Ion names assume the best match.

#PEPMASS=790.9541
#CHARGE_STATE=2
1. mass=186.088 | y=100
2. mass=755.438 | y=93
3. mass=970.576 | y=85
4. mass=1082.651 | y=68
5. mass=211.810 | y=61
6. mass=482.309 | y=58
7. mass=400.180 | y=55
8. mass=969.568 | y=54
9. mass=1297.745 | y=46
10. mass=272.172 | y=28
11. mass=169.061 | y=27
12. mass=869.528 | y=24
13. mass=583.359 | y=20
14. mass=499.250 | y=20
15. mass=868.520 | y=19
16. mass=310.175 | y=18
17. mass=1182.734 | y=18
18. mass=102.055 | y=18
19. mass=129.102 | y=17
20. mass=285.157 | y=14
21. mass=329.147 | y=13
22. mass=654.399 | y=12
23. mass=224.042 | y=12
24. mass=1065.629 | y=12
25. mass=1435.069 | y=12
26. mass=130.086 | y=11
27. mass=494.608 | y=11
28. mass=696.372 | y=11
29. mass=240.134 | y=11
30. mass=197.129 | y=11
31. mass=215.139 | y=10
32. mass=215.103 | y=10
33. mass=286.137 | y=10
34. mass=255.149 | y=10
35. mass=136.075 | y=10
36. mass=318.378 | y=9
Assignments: 272.172: y2 +PR; 482.309: y4 +PI; 583.359: y5 +T; 654.399: y6 +A; 755.438: y7 +T; 868.520: y8 +L; 969.568: y9 +T; 1082.651: y10 +L; 186.088: b2 +AN; 285.157: b3 +V; 400.180: b4 +D; 499.250: b5 +V; 255.149: y2-NH3; 1065.629: y10-NH3; 169.061: b2-NH3; 197.129: internal LT-H2O; 215.103: internal VD; 215.139: internal LT; 329.147: internal NVD
Candidate peptides: {"ANVDVLTLTATPIPR": "secure, 99%"}
Cleavages seen: 11 of 14 | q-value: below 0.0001 | From protein: Transcription-repair-coupling factor (mfd, P37474) | Residues: 770-784 | Organism: Bacillus subtilis | Neutral mass: 1579.894 Da

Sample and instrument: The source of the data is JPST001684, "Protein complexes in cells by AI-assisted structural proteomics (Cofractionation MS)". The analysed material came from Bacillus subtilis subsp. subtilis str. 168. Conditions of this sample: strain: 168. Proteolytic enzyme: trypsin. The experiment used Q Exactive as its mass spectrometer.